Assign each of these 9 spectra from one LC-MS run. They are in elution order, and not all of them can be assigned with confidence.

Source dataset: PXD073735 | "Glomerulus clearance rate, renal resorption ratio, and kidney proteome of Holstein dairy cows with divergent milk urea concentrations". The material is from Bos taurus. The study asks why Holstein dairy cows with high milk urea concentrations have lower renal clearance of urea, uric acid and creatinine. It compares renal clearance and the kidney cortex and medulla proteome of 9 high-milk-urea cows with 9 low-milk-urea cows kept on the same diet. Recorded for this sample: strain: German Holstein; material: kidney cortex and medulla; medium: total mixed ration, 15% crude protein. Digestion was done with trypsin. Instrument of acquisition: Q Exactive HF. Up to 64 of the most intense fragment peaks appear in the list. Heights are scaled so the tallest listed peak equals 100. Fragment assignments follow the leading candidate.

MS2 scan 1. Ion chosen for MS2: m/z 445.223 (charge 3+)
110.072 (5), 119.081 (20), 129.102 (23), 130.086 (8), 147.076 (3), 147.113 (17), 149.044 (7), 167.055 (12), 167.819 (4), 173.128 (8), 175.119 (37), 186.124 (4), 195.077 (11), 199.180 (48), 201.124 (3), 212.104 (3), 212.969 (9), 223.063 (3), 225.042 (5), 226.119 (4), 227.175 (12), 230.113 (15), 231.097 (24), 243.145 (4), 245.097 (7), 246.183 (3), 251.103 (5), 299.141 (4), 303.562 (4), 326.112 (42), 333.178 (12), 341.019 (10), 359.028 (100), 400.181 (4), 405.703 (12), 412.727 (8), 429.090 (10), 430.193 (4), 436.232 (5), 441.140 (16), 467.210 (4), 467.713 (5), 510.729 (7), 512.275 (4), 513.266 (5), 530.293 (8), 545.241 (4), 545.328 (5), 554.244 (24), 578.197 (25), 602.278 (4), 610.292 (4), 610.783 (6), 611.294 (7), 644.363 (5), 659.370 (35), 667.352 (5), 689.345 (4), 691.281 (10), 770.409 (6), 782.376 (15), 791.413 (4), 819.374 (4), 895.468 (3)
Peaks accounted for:
m/z 199.180: a2
m/z 326.112: y2
m/z 175.119: y1
m/z 578.197: y4
m/z 554.244: y9++
m/z 441.140: y3
m/z 227.175: b2
m/z 691.281: y5
m/z 510.729: y8++
m/z 610.783: y10++
m/z 110.072: immonium H
m/z 545.241: y9-H2O++
m/z 467.210: y7++
m/z 602.278: y10-NH3++
m/z 819.374: y6
Possible identities:
  LLSSNKLHDC(+47.98)R [high]
Elemental formula: C53H92N18O20S; Intensity explained: 34%; Bonds covered: 10 of 10; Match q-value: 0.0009

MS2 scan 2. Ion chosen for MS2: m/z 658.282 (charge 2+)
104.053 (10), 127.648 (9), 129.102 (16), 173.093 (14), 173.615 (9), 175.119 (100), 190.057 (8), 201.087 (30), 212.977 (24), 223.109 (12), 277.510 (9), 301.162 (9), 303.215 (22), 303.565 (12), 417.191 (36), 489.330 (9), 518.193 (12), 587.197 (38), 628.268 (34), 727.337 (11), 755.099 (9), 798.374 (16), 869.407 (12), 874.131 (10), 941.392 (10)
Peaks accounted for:
m/z 175.119: y1
m/z 628.268: y5
m/z 201.087: b2
m/z 303.215: y2
m/z 798.374: y7
m/z 173.093: a2
m/z 518.193: b5
m/z 869.407: y8
m/z 727.337: y6
m/z 104.053: immonium M
Possible identities:
  AEMDAAVSSC(+47.98)KR [high]
Elemental formula: C49H86N16O22S2; Intensity explained: 54%; Bonds covered: 7 of 11; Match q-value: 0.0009

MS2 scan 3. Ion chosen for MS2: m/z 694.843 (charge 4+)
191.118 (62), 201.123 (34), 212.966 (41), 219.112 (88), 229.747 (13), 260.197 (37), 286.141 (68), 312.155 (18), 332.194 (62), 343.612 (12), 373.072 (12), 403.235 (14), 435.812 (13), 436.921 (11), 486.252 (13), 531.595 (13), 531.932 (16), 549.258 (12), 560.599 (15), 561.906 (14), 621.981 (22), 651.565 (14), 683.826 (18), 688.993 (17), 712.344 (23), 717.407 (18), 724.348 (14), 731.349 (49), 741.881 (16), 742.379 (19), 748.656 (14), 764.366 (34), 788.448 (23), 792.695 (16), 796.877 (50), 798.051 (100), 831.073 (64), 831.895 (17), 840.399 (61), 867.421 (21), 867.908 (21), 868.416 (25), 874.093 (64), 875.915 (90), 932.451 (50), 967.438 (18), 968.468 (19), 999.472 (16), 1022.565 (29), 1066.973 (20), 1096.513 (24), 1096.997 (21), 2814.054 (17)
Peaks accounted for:
m/z 798.051: y22+++
m/z 286.141: b3
m/z 831.073: y23+++
m/z 874.093: y24+++
m/z 731.349: y20+++
m/z 260.197: y2
m/z 764.366: y21+++
m/z 1022.565: y10
m/z 1096.513: y20++
m/z 788.448: y8
m/z 712.344: y19+++
m/z 742.379: y14++ isotope
m/z 717.407: y7
m/z 999.472: y18++
m/z 741.881: y14++
m/z 486.252: b5
Possible identities:
  GVEVTVGHEQEEGGKW(+31.99)PHAGTAEVIK [very low]

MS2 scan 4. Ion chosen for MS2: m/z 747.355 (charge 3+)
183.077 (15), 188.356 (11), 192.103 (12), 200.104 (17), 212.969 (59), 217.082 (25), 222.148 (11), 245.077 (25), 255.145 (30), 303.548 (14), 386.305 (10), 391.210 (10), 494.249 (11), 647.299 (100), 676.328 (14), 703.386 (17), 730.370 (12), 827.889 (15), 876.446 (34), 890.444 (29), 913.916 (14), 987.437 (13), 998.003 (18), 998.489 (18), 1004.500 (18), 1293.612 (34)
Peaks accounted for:
m/z 876.446: y7
m/z 890.444: y15++
m/z 217.082: a2
m/z 245.077: b2
m/z 998.003: y17++
m/z 1004.500: y8
m/z 676.328: y5
m/z 494.249: y8-NH3++
Possible identities:
  DESQGGKEQYLQSIEDREK selected as M+1 [high]
Elemental formula: C92H147N27O38; Intensity explained: 30%; Bonds covered: 5 of 18; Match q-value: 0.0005

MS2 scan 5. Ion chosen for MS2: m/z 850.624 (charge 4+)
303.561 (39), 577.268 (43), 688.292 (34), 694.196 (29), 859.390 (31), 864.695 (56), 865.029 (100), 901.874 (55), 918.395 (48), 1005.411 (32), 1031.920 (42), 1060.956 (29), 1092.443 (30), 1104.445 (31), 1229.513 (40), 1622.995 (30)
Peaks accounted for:
m/z 865.029: y27+++ isotope
m/z 864.695: y27+++
m/z 901.874: y19++
m/z 918.395: y10
m/z 577.268: y7
m/z 1031.920: y21++
m/z 1229.513: y13
m/z 688.292: y21+++
m/z 1005.411: y11
m/z 1092.443: y12
Possible identities:
  AAQSTFSIPNSSSGPYGSQDSVHSSPEDGGSSGGR selected as M+2 [very low]
  AAQSTFSIPN(+0.98)SSSGPYGSQDSVHSSPEDGGSSGGR selected as M+1 [very low]
The 1 Da shift has two readings: isotope or deamidation.

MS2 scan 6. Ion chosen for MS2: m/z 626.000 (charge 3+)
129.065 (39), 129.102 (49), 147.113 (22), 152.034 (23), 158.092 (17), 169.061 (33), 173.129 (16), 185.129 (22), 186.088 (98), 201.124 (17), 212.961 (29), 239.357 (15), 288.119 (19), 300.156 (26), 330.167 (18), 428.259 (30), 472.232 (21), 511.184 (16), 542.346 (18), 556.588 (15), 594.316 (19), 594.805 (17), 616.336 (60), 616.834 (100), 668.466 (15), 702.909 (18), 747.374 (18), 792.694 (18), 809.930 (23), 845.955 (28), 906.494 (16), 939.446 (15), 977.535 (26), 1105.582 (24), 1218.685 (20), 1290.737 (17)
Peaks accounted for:
m/z 186.088: b2
m/z 129.102: y1-H2O
m/z 169.061: b2-NH3
m/z 300.156: internal DIA
m/z 977.535: y8
m/z 1105.582: y9
m/z 809.930: y14++
m/z 147.113: y1
m/z 1218.685: y10
m/z 288.119: internal ATD
m/z 330.167: internal TDI
m/z 158.092: a2
m/z 906.494: y7
Possible identities:
  GQATDIAIQAEEIM(+15.99)KLK selected as M+1 [high]
Elemental formula: C80H139N21O28S; Intensity explained: 40%; Bonds covered: 7 of 16; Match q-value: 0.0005

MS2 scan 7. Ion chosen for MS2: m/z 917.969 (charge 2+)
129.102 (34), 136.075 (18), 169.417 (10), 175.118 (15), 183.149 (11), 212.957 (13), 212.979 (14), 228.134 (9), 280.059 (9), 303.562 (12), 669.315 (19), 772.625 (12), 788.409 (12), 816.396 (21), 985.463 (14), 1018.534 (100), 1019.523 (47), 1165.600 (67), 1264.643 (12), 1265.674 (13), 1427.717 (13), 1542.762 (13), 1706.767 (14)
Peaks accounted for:
m/z 1018.534: y9
m/z 1165.600: y10
m/z 816.396: b6
m/z 669.315: b5
m/z 136.075: immonium Y
m/z 175.118: y1
m/z 1542.762: y13
m/z 1427.717: y12
m/z 1264.643: y11
Possible identities:
  KYDYVFPENGLVAYR selected as M+1 [high]
Elemental formula: C87H124N20O24; Intensity explained: 55%; Bonds covered: 6 of 14; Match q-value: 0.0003

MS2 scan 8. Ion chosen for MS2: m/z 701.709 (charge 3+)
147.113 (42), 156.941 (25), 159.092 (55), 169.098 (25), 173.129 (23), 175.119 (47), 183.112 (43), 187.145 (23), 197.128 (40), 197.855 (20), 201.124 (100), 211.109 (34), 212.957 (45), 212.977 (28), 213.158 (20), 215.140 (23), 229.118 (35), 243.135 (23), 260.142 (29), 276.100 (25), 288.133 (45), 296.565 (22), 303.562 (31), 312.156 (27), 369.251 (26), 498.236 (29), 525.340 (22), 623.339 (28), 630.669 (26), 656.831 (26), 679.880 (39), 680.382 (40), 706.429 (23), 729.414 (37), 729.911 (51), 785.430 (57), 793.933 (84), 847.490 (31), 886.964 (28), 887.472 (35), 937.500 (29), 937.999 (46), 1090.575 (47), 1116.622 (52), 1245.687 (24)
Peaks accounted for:
m/z 201.124: a2
m/z 793.933: y14++
m/z 785.430: y14-NH3++
m/z 159.092: immonium W
m/z 1116.622: y10
m/z 729.911: y13++ isotope
m/z 937.999: y16++ isotope
m/z 288.133: internal TW
m/z 147.113: y1
m/z 680.382: y12++ isotope
m/z 679.880: y12++
m/z 729.414: y13++
m/z 887.472: y15++ isotope
m/z 229.118: b2
m/z 211.109: b2-H2O
m/z 260.142: internal TW-CO
m/z 937.500: y16++
m/z 498.236: b4-H2O
m/z 623.339: y11++
m/z 886.964: y15++
m/z 312.156: b3-H2O
m/z 215.140: internal LE-CO
m/z 243.135: internal LE
m/z 213.158: internal VL
Possible identities:
  EVTWEVLEGDVEKEALKK selected as M+1 [high]
Elemental formula: C94H152N22O32; Intensity explained: 61%; Bonds covered: 8 of 17; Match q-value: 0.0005

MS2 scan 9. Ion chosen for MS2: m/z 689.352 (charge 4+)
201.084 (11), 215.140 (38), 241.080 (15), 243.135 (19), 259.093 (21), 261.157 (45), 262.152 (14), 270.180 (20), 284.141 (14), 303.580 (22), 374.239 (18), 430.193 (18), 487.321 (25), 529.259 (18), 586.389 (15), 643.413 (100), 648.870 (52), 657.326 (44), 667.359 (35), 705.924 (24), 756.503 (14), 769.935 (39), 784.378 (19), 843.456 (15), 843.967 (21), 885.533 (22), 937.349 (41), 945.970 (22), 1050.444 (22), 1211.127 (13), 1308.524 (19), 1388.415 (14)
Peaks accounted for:
m/z 648.870: y11++
m/z 769.935: y13++
m/z 215.140: a2
m/z 243.135: b2
m/z 843.456: y14++
m/z 262.152: y2
Possible identities:
  ELPGHYSPWM(+15.99)EIANRLPQLIESR selected as M+2 [low]